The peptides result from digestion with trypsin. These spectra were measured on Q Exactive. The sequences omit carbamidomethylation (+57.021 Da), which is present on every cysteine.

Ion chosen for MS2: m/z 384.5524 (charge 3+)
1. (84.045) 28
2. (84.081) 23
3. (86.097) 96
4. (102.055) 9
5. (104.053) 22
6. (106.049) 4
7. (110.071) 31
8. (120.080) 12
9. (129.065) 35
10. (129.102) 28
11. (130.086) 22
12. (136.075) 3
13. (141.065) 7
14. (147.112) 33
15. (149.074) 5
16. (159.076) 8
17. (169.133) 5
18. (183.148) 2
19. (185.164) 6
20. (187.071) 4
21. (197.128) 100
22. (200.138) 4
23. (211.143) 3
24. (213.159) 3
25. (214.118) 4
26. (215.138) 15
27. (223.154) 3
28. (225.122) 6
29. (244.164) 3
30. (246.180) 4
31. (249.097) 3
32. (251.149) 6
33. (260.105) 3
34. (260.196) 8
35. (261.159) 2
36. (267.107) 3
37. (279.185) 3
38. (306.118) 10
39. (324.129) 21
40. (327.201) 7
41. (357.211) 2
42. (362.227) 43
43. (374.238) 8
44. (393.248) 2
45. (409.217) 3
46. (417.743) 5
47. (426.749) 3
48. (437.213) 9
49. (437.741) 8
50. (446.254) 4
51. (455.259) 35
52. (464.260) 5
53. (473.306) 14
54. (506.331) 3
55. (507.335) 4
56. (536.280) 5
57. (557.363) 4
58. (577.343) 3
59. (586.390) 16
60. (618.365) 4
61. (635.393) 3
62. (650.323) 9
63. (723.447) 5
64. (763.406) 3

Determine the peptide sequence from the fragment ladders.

The neutral mass is 1150.635 Da for the 3+ precursor at m/z 384.5524.

Beginning at water plus a proton (19.018), read the y ions from the C-terminus:
y1 147.112: +128.094 = K
y2 260.196: +113.084 = L/I
y3 374.238: +114.042 = N
y4 473.306: +99.068 = V
y5 586.390: +113.084 = L/I
y6 723.447: +137.057 = H
Between the last y ion and the whole peptide (MH+): 428.20 = a gap (residues unknown)

What the steps support is <gap 428.20>HLVNLK; they leave the rest open. L stands for leucine or isoleucine, which have the same mass.

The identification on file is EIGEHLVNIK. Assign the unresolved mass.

The gap of 428.20 is EIGE, calculated 428.191.
Whole peptide: calculated 1150.635 Da, measured 1150.635.

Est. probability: 99%
Peak labels: 86.10: imm(L/I) | 362.23: y(6)++ | 455.26: y(8)++ | 147.11: y(1)+ | 110.07: imm(H) | 129.10: y(1)-H2O+ | 84.05: imm(E-H2O) | 84.08: imm(K-NH3) | 130.09: y(1)-NH3+ | 324.13: int(GEH) | 586.39: y(5)+ | 215.14: a(2)+ | 473.31: y(4)+ | 306.12: int(GEH-H2O) | 437.21: int(IGEH) | 102.06: a(1)+ | 159.08: int(GE-CO) | 374.24: y(3)+ | 260.20: y(2)+ | 327.20: int(LVN) | 251.15: int(HL) | 225.12: b(2)-H2O+ | 185.16: int(LV-CO) | 723.45: y(6)+ | 464.26: int(HLVN) | 417.74: y(7)-H2O++ | 214.12: int(VN) | 187.07: int(GE) | 446.25: y(8)-H2O++ | 223.15: int(HL-CO) | 249.10: int(EH-H2O) | 213.16: int(LV) | 426.75: y(7)++ | 267.11: int(EH) | 357.21: y(3)-NH3+